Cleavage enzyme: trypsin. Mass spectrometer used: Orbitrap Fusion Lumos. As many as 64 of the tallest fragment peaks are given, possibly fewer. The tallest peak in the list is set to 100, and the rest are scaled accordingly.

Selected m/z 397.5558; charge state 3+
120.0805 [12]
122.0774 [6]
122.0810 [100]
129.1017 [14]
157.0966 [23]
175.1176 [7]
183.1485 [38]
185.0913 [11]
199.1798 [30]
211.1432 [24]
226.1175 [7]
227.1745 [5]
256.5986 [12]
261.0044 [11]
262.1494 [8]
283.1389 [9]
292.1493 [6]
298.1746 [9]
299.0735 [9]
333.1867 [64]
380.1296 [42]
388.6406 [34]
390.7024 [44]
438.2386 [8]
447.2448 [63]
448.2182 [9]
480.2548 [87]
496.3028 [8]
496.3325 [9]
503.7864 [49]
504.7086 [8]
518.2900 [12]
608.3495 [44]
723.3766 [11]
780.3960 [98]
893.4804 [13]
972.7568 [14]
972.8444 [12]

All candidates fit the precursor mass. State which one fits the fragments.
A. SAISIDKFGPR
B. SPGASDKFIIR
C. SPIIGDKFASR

SPIIGDKFASR, option C.

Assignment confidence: almost certain
Annotated peaks:
120.0805: immonium F
157.0966: a2
175.1176: y1
183.1485: PI-28 internal
185.0913: b2
199.1798: II-28 internal
211.1432: PI internal
227.1745: II internal
262.1494: y2
298.1746: b3
333.1867: y3
390.7024: y7^2
438.2386: y8-18^2
447.2448: y8^2
448.2182: GDKF internal
480.2548: y4
503.7864: y9^2
608.3495: y5
723.3766: y6
780.3960: y7
893.4804: y8